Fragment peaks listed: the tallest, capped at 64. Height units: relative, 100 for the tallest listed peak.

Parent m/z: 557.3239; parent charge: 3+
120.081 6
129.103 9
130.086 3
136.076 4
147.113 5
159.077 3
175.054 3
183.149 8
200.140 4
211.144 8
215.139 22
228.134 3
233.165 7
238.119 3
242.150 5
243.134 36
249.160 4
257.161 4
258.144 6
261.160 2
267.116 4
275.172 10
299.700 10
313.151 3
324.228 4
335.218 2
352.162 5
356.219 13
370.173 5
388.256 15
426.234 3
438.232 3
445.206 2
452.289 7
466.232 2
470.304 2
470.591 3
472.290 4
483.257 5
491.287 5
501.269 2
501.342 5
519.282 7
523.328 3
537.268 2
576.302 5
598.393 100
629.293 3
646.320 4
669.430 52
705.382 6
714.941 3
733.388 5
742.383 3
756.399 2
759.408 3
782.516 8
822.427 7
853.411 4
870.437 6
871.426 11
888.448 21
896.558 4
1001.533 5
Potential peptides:
1. LQ[Deamidated]LYGPTNIAPIIQK | almost certain
Modifications: deamidation on Q2
Chemical formula: C78H128N18O22
Matched intensity: 81%
Protein: Copine-4 (CPNE4, Q96A23)
Position in protein: 405-419
Species: Homo sapiens
Neutral mass: 1668.950 Da
Order not fixed by the main ion series: L1-Q2, P6-T7
Ion assignments: 147.113 y1, 275.172 y2, 388.256 y3, 501.342 y4, 598.393 y5, 299.700 y5^2+, 669.430 y6, 335.218 y6^2+, 782.516 y7, 896.558 y8, 243.134 b2, 356.219 b3, 519.282 b4, 576.302 b5, 888.448 b8, 1001.533 b9, 129.103 y1-H2O, 130.086 y1-NH3, 257.161 y2-H2O, 258.144 y2-NH3, 501.269 b4-H2O, 756.399 b7-H2O, 870.437 b8-H2O, 871.426 b8-NH3, 215.139 a2, 491.287 a4, 183.149 internal-PI-CO, 200.140 internal-NI-CO, 211.144 internal-PI, 228.134 internal-NI, 242.150 internal-IQ, 313.151 internal-PTN, 324.228 internal-PII, 370.173 internal-GPTN, 426.234 internal-PTNI, 452.289 internal-PIIQ, 136.076 imm(Y)

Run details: Taxon: Homo sapiens. The digesting enzyme was trypsin. Fragmentation was carried out by HCD.